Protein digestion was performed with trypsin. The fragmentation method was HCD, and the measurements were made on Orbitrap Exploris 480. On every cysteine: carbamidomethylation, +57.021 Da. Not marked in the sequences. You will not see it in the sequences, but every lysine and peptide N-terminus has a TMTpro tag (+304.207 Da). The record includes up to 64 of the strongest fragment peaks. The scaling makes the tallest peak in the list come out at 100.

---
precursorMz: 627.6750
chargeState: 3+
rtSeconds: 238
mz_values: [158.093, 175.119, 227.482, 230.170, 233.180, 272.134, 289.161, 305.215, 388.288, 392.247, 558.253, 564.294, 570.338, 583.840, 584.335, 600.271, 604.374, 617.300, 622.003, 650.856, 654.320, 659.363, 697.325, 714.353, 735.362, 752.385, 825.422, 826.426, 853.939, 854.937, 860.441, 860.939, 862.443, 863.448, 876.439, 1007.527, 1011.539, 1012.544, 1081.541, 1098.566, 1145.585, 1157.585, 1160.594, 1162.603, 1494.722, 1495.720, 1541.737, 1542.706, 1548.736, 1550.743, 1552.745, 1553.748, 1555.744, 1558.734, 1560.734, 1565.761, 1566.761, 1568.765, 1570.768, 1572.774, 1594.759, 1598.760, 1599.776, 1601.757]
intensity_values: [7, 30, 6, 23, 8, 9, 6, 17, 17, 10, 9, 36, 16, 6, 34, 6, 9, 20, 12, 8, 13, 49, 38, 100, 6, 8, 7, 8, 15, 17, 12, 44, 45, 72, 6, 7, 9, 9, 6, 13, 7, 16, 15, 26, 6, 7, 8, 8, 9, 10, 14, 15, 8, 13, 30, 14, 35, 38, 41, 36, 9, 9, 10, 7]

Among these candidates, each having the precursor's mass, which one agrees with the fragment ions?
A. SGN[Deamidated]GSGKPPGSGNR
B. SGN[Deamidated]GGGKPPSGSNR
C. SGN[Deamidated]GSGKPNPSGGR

Option B: SGN[Deamidated]GGGKPPSGSNR.

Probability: 99%
Matched peaks: 714.35 y7 | 659.36 y11++ | 697.33 y7-NH3 | 564.29 b3 | 584.34 b7++ | 175.12 y1 | 617.30 y6 | 305.22 cleaved tag | 622.00 prec-NH3+++ | 392.25 b1 | 272.13 y2-NH3 | 604.37 internal GGGK | 650.86 y11-NH3++ | 158.09 y1-NH3 | 735.36 b6 | 289.16 y2 | 600.27 y6-NH3